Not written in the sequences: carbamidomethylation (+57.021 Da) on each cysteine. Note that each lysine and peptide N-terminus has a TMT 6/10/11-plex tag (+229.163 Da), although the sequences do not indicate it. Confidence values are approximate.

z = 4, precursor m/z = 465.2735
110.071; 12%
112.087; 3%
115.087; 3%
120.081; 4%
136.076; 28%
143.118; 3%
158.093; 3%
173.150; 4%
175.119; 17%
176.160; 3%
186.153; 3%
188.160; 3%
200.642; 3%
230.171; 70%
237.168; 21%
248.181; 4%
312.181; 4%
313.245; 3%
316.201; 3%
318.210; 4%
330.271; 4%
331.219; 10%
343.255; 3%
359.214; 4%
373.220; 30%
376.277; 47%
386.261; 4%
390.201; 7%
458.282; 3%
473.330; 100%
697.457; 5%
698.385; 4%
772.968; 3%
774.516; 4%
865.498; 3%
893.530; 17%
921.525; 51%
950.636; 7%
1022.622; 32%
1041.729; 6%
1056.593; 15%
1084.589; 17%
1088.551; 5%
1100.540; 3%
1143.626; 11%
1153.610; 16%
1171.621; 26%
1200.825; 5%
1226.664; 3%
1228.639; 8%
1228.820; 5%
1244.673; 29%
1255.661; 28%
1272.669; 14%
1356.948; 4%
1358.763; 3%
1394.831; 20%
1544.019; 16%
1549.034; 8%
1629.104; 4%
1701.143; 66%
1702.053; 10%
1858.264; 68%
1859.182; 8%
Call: CSSKYSTIPK
Probability correct: 99%
Modified residues: only the fixed ones
Chemical formula: C74[13C]12H143N16[15N]3O23S
Calculated mass: 1857.0639 Da
Explained intensity: 50%
Bonds covered: 7 of 9
Source protein: Hepatocyte growth factor-regulated tyrosine kinase substrate (HGS, O14964)
Residues: 193-202
Taxon: Homo sapiens
Neutral mass: 1857.065 Da
Fragment assignments: Y immonium (136.076) | cleaved tag (230.171) | y2^2+ (237.168) | y1 (376.277) | b1 (390.201) | y2 (473.330) | a4 (893.530) | b4 (921.525) | a5 (1056.593) | b5 (1084.589) | a6 (1143.626) | b6-H2O (1153.610) | b6 (1171.621) | a7 (1244.673) | b7 (1272.669)

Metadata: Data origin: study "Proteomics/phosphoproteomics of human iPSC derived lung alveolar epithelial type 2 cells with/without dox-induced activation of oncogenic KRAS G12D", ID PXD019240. The analysed material came from Homo sapiens. The sample: strain: iPSC line with NKX2-1 GFP and SFTPC tdTomato reporters; material: iPSC-derived alveolar epithelial type 2 cells; genotype: doxycycline-inducible KRAS G12D in AAVS1; extract: whole proteome; tmt mix: doxycycline vs vehicle. Enzymatic digestion was performed using trypsin. Mass spectrometer: Q Exactive HF-X. Multiply charged fragments may be listed at their singly charged m/z, since the data were charge-deconvoluted.